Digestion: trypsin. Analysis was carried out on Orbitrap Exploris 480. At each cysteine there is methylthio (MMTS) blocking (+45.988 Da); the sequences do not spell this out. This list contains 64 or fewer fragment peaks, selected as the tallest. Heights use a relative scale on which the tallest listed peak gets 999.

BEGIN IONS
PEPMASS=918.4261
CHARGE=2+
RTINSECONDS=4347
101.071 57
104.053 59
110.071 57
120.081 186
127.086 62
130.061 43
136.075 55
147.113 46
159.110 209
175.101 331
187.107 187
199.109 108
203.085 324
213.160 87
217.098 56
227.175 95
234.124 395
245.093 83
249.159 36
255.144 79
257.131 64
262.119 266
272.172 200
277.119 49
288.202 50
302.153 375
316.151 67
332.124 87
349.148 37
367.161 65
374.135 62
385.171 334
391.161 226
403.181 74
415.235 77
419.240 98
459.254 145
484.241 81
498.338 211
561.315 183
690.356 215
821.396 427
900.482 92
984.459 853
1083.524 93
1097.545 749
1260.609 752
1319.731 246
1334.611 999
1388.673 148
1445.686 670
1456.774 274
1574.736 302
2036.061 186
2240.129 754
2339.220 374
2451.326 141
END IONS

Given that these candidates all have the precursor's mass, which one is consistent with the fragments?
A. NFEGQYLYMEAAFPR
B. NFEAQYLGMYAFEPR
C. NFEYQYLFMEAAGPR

Best fit: A

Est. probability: 0.99
Fragment matches: 984.459 [y8], 1260.609 [y10], 1097.545 [y9], 1445.686 [y12], 821.396 [y7], 234.124 [a2], 1574.736 [y13], 262.119 [b2], 391.161 [b3], 690.356 [y6], 272.172 [y2], 120.081 [immonium F], 561.315 [y5], 1388.673 [y11], 419.240 [y3], 245.093 [b2-NH3], 255.144 [y2-NH3], 374.135 [b3-NH3], 104.053 [immonium M], 101.071 [immonium Q], 136.075 [immonium Y], 277.119 [int(FE)], 349.148 [int(GQY)]